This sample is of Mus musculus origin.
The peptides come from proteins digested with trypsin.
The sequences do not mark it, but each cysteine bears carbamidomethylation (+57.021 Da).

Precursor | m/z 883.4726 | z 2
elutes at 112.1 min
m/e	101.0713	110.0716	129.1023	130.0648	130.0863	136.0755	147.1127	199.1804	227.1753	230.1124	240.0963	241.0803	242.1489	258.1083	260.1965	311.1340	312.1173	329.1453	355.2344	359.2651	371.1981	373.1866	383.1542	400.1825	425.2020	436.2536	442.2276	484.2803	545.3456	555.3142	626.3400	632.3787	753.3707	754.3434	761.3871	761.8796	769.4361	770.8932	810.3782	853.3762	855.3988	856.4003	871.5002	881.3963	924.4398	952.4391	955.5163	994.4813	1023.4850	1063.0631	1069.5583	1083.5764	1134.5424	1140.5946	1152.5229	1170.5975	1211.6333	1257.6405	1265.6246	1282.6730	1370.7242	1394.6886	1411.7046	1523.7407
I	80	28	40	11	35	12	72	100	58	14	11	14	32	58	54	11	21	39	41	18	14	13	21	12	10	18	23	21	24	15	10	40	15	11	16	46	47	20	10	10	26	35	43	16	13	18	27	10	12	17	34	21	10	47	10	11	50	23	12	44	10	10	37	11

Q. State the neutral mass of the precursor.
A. 1764.931 Da, where the mass equals 2 times (m/z − 1.00728).

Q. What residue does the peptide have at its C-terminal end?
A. Lysine (K)

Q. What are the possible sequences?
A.
  LLQEAAANWHSWVIK (99%)

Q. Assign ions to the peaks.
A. {"101.07": "Q immonium", "110.07": "H immonium", "129.10": "y1-H2O", "130.09": "y1-NH3", "147.11": "y1", "199.18": "a2", "227.18": "b2", "230.11": "internal QE-CO", "240.10": "internal QE-H2O", "242.15": "internal LQ", "258.11": "internal QE", "260.20": "y2", "311.13": "internal QEA-H2O", "329.15": "internal QEA", "355.23": "b3", "359.27": "y3", "373.19": "internal SWV", "400.18": "internal QEAA", "442.23": "internal LQEA", "484.28": "b4", "545.35": "y4", "555.31": "b5", "632.38": "y5", "761.39": "y13-H2O++", "761.88": "y13-NH3++", "769.44": "y6", "955.52": "y7", "1069.56": "y8", "1140.59": "y9", "1211.63": "y10", "1282.67": "y11", "1394.69": "y12-NH3", "1411.70": "y12"}